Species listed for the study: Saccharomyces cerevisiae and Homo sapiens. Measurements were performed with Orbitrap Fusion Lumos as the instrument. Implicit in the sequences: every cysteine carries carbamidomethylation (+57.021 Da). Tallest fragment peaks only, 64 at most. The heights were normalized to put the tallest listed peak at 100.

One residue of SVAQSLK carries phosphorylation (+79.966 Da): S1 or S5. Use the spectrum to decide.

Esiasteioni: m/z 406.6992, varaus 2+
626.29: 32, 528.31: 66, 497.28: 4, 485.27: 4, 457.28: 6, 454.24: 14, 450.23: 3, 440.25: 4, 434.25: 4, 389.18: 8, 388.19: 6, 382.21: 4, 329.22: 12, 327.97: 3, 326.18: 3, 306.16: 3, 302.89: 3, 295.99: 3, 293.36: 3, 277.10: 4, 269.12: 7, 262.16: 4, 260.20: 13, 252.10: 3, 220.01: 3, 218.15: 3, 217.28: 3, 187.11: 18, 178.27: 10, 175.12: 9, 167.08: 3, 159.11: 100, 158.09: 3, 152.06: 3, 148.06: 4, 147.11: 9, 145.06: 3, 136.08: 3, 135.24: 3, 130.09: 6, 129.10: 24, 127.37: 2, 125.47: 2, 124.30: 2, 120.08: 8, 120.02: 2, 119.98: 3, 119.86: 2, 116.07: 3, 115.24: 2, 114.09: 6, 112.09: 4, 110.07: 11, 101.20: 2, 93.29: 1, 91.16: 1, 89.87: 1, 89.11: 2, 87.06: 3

A fit to b2 at 187.11 and y5 at 626.29 is obtained with S5 and not with S1. S5 bears the modification, and the peptide is SVAQS(ph)LK.

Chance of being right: 0.99
Fragment annotation:
129.10: y1-H2O
130.09: y1-NH3
147.11: y1
159.11: a2
187.11: b2
260.20: y2
269.12: y4-H2O++
329.22: y3-H3PO4
457.28: y4-H3PO4
528.31: y5-H3PO4
626.29: y5